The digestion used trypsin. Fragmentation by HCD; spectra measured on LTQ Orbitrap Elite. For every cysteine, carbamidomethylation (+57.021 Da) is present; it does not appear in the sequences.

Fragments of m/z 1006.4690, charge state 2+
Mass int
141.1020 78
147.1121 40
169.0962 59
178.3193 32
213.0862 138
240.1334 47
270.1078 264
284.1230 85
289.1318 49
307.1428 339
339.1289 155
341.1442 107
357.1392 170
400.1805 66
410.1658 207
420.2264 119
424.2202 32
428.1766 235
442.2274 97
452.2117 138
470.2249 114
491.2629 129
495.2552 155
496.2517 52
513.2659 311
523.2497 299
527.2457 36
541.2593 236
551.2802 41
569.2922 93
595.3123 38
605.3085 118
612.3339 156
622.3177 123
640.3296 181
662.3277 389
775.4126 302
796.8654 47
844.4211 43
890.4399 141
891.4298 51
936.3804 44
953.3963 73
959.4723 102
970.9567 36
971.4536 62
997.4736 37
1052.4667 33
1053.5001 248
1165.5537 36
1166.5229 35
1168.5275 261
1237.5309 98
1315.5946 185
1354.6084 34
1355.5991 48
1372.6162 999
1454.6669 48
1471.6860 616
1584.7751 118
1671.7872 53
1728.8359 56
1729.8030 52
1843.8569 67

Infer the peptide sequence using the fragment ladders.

The precursor m/z of 1006.4690 at charge 2+ translates to a neutral mass of 2010.923 Da.

y fragments, read from the C-terminus, starting with one water and one proton (19.018):
y1 147.1121: +128.0943 = K
y2 307.1428: +160.0307 = C(+57.02)
y3 420.2264: +113.0836 = L/I
y4 491.2629: +71.0365 = A
y5 605.3085: +114.0456 = N
y6 662.3277: +57.0192 = G
y7 775.4126: +113.0849 = L/I
y8 890.4399: +115.0273 = D
y9 1053.5001: +163.0602 = Y
y10 1168.5275: +115.0274 = D
y11 1315.5946: +147.0671 = F
y12 1372.6162: +57.0216 = G
y13 1471.6860: +99.0698 = V
y14 1584.7751: +113.0891 = L/I
y15 1671.7872: +87.0121 = S
Subtract the last y ion from the whole peptide (MH+): 340.14 = a stretch of undetermined residues

b series, N-terminal end first, starting from the mass of a proton (1.007):
b2 169.0962: +168.0889 = maybe A + P; order not shown
b3 284.1230: +115.0268 = D
b4 341.1442: +57.0212 = G
b5 428.1766: +87.0324 = S
b6 541.2593: +113.0827 = L/I
b7 640.3296: +99.0703 = V
b9 844.4211: +204.0915 = maybe F + G; order not shown
b(n) 1237.5309: +393.1098 = a stretch of undetermined residues

Reading, N- to C-terminus: [168.0889]DGSLVGFDYDLGNALCK (unresolved stretches are given as masses). Read L as L or I.

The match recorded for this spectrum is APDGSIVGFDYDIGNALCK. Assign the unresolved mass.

168.0889 = AP (calculated 168.090)
Whole peptide: calculated 2010.936 Da, measured 2010.923.

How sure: 0.99
Peak identities: y12+ 1372.6162; y13+ 1471.6860; y6+ 662.3277; y2+ 307.1428; a6+ 513.2659; y7+ 775.4126; b6-H2O+ 523.2497; internal PDG 270.1078; y10+ 1168.5275; y9+ 1053.5001; b6+ 541.2593; b5+ 428.1766; b5-H2O+ 410.1658; y11+ 1315.5946; b7+ 640.3296; internal PDGS 357.1392; a7+ 612.3339; y8+ 890.4399; internal PD 213.0862; y4+ 491.2629; b7-H2O+ 622.3177; y3+ 420.2264; y5+ 605.3085; y14+ 1584.7751; internal PDGSI 470.2249; b4+ 341.1442; b12+ 1237.5309; internal PDGSIV 569.2922; b3+ 284.1230; a2+ 141.1020; y17+ 1843.8569; a5+ 400.1805; y18++ isotope 971.4536; b2+ 169.0962; y16+ 1728.8359; y15+ 1671.7872; y2-H2O+ 289.1318; y12-NH3+ 1355.5991; y13-NH3+ 1454.6669; b9+ 844.4211; y1+ 147.1121; precursor-H2O++ 997.4736; y18++ 970.9567; y12-H2O+ 1354.6084